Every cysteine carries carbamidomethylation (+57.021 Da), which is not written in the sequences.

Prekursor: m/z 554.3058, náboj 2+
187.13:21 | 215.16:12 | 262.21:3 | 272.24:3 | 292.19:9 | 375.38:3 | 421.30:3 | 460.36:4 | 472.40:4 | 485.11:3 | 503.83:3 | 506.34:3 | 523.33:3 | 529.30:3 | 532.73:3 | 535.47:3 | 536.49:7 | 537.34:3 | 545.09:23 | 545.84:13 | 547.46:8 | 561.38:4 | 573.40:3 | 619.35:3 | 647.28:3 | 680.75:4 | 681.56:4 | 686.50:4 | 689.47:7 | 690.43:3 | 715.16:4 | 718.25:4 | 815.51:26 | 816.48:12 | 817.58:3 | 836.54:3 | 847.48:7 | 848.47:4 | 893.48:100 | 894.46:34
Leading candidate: TIGFQSVLDK
Conf.: almost certain
Other contenders: none in contention
Modified residues: none
Formula: C50H82N12O16
Intensity explained: 62%
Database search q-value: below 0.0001
Protein match: Novel STAND NTPase 3 domain-containing protein (CGI_10000687, K1PVV3)
Protein's organism: Magallana gigas
Observed mass: 1106.597 Da
Residues the ladder does not order: S6-V7, D9-K10
Identified fragments: 187.13 -> a2+, 215.16 -> b2+, 262.21 -> y2+, 272.24 -> b3+, 375.38 -> y3+, 503.83 -> y9++, 529.30 -> b5-H2O+, 545.09 -> precursor-H2O++, 547.46 -> b5+, 561.38 -> y5+, 689.47 -> y6+, 690.43 -> y6+ iso1, 836.54 -> y7+, 893.48 -> y8+, 894.46 -> y8+ iso1

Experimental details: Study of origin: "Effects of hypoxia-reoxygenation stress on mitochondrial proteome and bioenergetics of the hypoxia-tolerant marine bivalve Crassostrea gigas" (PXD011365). The sample derives from Magallana gigas. The sample: material: gill mitochondria; extract: phosphoprotein-enriched mitochondrial proteins. The protease used was trypsin. Fragments were measured at unit resolution, so match them within 0.5 m/z.